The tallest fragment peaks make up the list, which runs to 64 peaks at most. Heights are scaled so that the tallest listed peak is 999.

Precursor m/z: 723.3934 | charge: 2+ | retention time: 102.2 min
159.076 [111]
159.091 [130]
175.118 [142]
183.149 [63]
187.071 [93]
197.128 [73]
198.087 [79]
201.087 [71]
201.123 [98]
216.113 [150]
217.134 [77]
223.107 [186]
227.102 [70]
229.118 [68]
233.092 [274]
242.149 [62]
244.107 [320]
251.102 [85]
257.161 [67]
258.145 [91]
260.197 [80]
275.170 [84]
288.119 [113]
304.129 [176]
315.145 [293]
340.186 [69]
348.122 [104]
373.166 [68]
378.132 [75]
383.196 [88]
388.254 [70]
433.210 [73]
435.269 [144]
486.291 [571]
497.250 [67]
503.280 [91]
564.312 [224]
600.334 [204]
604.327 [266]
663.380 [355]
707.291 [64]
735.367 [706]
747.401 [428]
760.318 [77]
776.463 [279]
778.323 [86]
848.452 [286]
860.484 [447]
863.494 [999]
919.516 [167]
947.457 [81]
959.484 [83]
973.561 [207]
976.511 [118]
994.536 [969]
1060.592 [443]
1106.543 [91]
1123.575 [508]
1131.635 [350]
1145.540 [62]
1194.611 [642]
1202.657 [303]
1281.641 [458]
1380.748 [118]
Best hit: GWAASLLFNPELK
Posterior probability: 99%
Mods: none
Formula: C69H104N16O18
Calculated mass: 1444.7715 Da
Mass error: +0.6 ppm
Intensity explained: 27%
Cleavages seen: 9 of 12
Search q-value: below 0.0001
Labelled peaks:
| m/z | ion |
|---|---|
| 159.091 | imm. W |
| 216.113 | a2 |
| 244.107 | b2 |
| 260.197 | y2 |
| 315.145 | b3 |
| 340.186 | int(PEL) |
| 486.291 | y4 |
| 600.334 | y5 |
| 747.401 | y6 |
| 860.484 | y7 |
| 973.561 | y8 |
| 1060.592 | y9 |
| 1131.635 | y10 |
Likely co-fragmented peptide: DAITM(+15.99)ETLDADQIMTDIQK, 3+, precursor 723.34. Ions: b2 187.071, y2 275.170, y3 388.254, y4 503.280, y5 604.327, y6 735.367, b7 778.323, y7 848.452, y8 976.511

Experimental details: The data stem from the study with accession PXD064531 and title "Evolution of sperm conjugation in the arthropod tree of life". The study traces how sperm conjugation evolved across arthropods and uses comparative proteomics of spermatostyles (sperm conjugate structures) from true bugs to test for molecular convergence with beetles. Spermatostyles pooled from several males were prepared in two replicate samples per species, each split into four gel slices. Sample conditions: organism: Cuerna striata; material: spermatostyles (pooled from several males); extract: SDS-PAGE gel slice, in-gel tryptic digest; fraction: gel slice 2. The digestion used trypsin. Acquisition instrument: Orbitrap Fusion Lumos.